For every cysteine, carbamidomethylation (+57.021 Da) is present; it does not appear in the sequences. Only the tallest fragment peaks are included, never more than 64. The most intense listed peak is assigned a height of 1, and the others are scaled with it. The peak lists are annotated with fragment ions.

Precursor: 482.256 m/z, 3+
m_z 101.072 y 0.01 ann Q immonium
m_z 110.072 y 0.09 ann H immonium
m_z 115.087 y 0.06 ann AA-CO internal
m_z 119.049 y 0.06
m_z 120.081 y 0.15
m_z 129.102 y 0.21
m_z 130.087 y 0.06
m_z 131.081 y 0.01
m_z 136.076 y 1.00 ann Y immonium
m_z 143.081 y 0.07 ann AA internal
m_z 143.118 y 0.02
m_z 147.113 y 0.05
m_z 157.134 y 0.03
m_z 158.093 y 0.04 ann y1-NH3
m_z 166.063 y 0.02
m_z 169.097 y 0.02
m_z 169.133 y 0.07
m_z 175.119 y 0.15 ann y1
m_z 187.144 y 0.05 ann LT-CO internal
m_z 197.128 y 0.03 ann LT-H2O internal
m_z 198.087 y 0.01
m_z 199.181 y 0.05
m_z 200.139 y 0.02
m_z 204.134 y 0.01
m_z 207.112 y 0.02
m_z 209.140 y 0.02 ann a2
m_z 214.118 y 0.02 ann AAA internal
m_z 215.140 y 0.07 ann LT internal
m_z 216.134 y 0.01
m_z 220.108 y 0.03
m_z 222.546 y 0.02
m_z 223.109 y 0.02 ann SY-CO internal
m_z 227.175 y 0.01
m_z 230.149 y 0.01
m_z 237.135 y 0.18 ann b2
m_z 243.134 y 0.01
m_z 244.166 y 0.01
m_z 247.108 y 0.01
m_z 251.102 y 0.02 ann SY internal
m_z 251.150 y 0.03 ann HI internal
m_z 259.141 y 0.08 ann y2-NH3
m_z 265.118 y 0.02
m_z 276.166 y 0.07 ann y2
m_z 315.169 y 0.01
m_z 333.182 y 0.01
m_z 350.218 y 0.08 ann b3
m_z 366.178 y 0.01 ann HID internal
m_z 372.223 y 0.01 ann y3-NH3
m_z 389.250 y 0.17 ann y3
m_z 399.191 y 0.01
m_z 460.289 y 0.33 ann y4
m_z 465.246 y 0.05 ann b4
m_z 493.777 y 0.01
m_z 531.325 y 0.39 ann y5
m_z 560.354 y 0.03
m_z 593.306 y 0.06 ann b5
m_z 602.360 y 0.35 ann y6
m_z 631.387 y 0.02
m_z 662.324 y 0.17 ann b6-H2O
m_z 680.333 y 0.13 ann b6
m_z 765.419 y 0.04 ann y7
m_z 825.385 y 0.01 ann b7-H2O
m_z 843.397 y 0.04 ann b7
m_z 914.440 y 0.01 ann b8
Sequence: VHIDQSYAAALTR (confidence 0.99)
Modifications: none; Formula: C63H101N19O20; Calculated monoisotopic mass: 1443.7470 Da; Explained intensity: 78%; Backbone bonds with an ion: 11 of 12; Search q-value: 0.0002; Observed mass: 1443.746 Da

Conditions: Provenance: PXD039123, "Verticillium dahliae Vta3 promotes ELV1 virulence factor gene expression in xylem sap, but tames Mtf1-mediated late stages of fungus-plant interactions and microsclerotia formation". Organism of origin: Verticillium dahliae JR2. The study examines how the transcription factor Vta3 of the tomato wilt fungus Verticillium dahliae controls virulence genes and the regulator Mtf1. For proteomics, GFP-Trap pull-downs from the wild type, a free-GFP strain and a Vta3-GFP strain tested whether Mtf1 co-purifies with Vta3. The sample: strain: JR2; material: mycelium; medium: potato dextrose medium; time: 5 days growth; extract: GFP-Trap pull-down eluate. Protein digestion was performed with trypsin. Analysis was carried out on Q Exactive HF. Where isotope peaks gave a fragment's charge, it was converted to its singly charged m/z.